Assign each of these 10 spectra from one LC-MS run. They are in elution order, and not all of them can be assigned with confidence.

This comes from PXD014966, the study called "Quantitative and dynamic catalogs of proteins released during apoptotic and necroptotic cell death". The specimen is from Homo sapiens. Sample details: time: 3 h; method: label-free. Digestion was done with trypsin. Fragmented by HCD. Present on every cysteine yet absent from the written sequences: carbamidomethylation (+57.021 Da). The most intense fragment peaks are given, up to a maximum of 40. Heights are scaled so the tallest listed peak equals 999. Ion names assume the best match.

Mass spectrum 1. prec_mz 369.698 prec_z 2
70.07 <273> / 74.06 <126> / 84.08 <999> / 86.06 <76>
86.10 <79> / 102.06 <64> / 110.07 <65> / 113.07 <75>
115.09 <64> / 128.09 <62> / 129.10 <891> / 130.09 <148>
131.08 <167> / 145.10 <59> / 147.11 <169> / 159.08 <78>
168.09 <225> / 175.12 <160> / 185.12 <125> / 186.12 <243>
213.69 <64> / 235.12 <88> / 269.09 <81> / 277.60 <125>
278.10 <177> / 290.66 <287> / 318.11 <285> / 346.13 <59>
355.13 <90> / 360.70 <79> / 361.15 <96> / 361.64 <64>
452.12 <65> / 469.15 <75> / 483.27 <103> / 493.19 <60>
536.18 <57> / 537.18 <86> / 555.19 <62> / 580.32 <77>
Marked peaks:
  70.07 P immonium
  74.06 T immonium
  84.08 K-NH3 immonium
  110.07 H immonium
  129.10 y(1)-H2O+
  130.09 y(1)-NH3+
  131.08 a(2)+
  147.11 y(1)+
  159.08 b(2)+
  290.66 y(5)++
  360.70 prec-H2O++
  483.27 y(4)+
  580.32 y(5)+
Peptide call: GTPHQAK, speculative

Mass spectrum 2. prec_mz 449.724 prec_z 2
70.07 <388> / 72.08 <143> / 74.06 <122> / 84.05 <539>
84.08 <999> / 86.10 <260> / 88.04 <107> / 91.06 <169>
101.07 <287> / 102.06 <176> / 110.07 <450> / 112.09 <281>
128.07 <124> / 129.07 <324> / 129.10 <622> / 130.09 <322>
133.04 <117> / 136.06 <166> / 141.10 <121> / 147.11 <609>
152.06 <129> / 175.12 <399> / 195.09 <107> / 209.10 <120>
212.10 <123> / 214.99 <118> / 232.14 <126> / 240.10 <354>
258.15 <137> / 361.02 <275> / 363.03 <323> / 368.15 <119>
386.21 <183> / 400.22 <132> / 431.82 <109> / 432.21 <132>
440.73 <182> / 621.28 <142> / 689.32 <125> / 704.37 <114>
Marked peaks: no ion series assigned
Peptide call: unknown

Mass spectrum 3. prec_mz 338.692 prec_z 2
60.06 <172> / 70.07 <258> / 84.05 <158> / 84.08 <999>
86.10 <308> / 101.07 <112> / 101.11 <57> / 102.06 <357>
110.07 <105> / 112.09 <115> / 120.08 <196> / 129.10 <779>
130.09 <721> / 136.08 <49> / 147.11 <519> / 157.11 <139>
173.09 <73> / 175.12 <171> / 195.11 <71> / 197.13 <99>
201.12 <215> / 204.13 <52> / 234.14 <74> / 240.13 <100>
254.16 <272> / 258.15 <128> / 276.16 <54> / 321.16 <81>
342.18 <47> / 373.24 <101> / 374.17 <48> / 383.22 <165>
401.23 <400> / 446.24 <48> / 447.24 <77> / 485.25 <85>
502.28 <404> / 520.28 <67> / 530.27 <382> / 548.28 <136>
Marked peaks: no ion series assigned
Peptide call: no reliable match

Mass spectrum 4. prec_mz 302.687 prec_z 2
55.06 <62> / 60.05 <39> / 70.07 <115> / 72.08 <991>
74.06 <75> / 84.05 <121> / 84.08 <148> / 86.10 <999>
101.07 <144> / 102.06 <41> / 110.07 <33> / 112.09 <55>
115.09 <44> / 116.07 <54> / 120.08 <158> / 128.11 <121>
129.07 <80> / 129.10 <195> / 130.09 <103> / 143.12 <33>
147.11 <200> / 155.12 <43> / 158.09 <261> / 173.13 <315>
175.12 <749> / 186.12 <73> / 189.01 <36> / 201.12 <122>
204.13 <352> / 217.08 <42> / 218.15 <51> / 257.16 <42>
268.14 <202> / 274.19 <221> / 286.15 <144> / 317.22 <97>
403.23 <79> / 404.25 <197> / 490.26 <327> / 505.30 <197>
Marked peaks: no ion series assigned
Peptide call: unassigned

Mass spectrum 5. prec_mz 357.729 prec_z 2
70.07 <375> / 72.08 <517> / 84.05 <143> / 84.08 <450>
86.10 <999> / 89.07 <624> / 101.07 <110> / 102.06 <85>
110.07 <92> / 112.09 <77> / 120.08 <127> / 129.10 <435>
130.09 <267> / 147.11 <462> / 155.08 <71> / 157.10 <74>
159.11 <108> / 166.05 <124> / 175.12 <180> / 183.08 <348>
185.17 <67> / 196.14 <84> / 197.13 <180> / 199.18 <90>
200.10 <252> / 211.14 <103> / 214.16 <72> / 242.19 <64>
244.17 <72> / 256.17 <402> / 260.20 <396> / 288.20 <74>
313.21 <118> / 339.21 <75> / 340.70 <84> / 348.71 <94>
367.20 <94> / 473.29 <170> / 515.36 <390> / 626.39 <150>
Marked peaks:
  72.08 V immonium
  84.05 Q-NH3 immonium
  84.08 K-NH3 immonium
  86.10 L/I immonium
  101.07 Q immonium
  129.10 y(1)-H2O+
  130.09 y(1)-NH3+
  147.11 y(1)+
  157.10 internal GV
  183.08 b(2)-NH3+
  200.10 b(2)+
  242.19 y(2)-H2O+
  256.17 internal GVV
  260.20 y(2)+
  515.36 y(5)+
  626.39 y(6)-NH3+
Peptide call: AQGVVLK, tentative

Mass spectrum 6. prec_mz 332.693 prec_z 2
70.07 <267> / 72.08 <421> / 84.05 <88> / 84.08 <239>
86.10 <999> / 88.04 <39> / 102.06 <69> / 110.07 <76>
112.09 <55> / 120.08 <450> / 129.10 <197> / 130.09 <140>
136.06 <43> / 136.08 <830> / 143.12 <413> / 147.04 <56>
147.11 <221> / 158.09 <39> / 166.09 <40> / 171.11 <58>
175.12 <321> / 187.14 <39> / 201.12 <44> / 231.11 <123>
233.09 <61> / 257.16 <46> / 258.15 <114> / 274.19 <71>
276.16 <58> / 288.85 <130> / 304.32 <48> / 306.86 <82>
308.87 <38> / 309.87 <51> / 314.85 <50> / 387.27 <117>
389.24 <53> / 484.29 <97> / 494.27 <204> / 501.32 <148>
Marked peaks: no ion series assigned
Peptide call: no confident match

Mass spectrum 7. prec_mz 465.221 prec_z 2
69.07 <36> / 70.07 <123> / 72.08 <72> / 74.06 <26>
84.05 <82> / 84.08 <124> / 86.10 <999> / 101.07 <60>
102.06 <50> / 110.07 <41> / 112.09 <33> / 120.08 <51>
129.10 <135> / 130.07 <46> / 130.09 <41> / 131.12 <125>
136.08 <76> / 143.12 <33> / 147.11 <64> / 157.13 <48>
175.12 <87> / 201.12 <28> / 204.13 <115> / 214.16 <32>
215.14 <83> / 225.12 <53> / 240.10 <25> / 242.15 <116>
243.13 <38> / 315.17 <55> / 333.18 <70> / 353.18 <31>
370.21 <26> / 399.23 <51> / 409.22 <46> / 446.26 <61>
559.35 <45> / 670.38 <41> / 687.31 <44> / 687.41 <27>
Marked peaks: no ion series assigned
Peptide call: unassigned
Some peaks fit a peptide that may have been co-isolated: IQQIIEGK (2+), giving y(1)+ 147.11, y(2)+ 204.13, b(2)+ 242.15, y(3)+ 333.18, b(3)+ 370.21, y(4)+ 446.26, y(5)+ 559.35, y(6)+ 687.41

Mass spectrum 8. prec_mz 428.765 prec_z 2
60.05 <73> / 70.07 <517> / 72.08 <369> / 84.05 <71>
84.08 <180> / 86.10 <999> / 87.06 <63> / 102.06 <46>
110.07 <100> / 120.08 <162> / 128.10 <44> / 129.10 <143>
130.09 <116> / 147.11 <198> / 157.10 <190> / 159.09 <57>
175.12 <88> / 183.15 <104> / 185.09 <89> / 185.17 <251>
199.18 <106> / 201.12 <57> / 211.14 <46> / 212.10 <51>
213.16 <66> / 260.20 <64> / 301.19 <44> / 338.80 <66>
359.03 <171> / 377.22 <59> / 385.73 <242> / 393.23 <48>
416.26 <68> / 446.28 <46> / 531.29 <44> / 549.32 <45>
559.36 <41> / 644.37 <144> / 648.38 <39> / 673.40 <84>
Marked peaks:
  72.08 V immonium
  84.05 Q-NH3 immonium
  86.10 L/I immonium
  175.12 y(1)+
  185.17 a(2)+
  213.16 b(2)+
  416.26 y(3)+
  531.29 y(4)+
  644.37 y(5)+
Peptide call: LVLDQLR, speculative / VLLDQLR, speculative
More than one sequence is compatible with the scan.

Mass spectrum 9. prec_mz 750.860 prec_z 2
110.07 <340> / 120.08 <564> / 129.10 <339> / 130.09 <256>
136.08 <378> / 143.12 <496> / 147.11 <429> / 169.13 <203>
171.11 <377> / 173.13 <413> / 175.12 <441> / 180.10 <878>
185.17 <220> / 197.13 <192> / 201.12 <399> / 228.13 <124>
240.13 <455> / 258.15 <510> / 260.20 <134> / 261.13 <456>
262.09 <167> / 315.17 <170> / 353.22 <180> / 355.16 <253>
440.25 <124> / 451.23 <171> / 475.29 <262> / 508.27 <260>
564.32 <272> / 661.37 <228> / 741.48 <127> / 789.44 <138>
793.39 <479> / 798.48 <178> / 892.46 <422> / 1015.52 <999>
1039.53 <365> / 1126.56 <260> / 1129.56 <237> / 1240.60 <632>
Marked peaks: no ion series assigned
Peptide call: unknown
Some peaks fit a peptide that may have been co-isolated: GISLNPEQWSQLK (2+), giving y(1)+ 147.11, b(2)+ 171.11, b(3)+ 258.15, y(2)+ 260.20, y(5)+ 661.37, y(8)+ 1015.52, y(9)+ 1129.56, b(11)+ 1240.60

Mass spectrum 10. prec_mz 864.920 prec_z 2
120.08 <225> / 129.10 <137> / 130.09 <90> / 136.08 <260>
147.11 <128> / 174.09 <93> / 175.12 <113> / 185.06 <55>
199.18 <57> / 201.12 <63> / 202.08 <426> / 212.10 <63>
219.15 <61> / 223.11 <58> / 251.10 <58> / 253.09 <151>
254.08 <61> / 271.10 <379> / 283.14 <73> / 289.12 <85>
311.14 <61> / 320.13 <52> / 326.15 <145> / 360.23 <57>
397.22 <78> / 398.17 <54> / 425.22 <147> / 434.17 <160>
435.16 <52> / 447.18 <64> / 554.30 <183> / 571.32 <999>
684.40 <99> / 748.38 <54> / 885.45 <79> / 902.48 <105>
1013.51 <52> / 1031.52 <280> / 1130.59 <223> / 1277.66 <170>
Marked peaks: no ion series assigned
Peptide call: unidentified